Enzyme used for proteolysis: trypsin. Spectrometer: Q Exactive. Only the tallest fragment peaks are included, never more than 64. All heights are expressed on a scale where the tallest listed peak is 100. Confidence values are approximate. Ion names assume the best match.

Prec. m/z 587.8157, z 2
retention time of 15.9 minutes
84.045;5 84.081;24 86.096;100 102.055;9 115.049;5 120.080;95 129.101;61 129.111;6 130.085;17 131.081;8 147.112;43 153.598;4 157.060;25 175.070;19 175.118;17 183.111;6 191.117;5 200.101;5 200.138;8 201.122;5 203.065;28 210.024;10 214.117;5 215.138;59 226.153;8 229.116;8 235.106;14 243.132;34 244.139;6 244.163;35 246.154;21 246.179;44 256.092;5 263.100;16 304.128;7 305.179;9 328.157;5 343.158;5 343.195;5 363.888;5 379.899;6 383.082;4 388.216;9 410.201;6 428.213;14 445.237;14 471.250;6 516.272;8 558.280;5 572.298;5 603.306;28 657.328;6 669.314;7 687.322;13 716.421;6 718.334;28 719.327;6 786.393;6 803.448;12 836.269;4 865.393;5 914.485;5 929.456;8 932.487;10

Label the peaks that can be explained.
86.096 (imm(L/I)); 129.101 (y1-H2O); 215.138 (a2); 246.179 (y2); 147.112 (y1); 243.132 (b2); 84.081 (imm(K-NH3)); 130.085 (y1-NH3); 803.448 (y8); 932.487 (y9); 102.055 (imm(E)); 929.456 (b9); 716.421 (y7); 343.195 (y3-H2O); 914.485 (y9-H2O); 84.045 (imm(E-H2O))

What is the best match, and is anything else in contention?
LEESGAKVDVK (0.99)

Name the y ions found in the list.
y1, y2, y7, y8 and y9.

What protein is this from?
Multifunctional fusion protein (rplJL, A0A0K2G9H7), residues 302 to 312.

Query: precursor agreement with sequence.
A theoretical m/z of 587.8193 puts the error at -6.2 ppm.

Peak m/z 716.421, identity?
m/z: 716.421 | Ion: y7 | Description: the last 7 residues (GAKVDVK), charge 1+